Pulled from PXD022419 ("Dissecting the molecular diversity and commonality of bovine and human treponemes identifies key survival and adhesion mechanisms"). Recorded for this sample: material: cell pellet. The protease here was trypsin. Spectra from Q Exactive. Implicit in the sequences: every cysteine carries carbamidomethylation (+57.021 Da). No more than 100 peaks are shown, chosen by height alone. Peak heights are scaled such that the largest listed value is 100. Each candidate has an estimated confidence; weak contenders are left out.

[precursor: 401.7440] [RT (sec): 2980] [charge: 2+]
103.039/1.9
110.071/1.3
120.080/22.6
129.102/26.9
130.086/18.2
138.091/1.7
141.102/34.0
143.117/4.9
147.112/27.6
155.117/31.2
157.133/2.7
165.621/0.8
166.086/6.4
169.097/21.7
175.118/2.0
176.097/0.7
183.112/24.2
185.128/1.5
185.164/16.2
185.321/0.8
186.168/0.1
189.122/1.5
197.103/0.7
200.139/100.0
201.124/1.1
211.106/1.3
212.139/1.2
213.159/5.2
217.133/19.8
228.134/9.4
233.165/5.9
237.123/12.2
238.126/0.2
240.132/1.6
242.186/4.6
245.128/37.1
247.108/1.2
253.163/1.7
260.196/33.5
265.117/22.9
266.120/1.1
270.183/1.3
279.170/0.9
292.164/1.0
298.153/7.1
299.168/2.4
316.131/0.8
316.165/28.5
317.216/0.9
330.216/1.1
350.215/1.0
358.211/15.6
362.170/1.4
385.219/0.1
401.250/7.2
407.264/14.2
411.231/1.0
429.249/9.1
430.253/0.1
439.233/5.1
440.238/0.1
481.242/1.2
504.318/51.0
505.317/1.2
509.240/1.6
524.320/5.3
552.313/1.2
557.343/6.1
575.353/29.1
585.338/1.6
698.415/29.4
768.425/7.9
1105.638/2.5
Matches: {"NIAPFLK": 0.99}
Modified residues: none
Mass error: -1.8 ppm
Measured neutral mass: 801.473 Da
Explained peaks: 120.080 -> immonium F | 129.102 -> y1-H2O | 130.086 -> y1-NH3 | 141.102 -> AP-CO internal | 147.112 -> y1 | 157.133 -> IA-CO internal | 169.097 -> AP internal | 185.128 -> IA internal | 200.139 -> a2 | 211.106 -> b2-NH3 | 217.133 -> PF-CO internal | 228.134 -> b2 | 242.186 -> y2-H2O | 245.128 -> PF internal | 260.196 -> y2 | 299.168 -> b3 | 316.165 -> APF internal | 358.211 -> PFL internal | 407.264 -> y3 | 429.249 -> IAPF internal | 430.253 -> IAPF internal 13C | 504.318 -> y4 | 505.317 -> y4 13C | 575.353 -> y5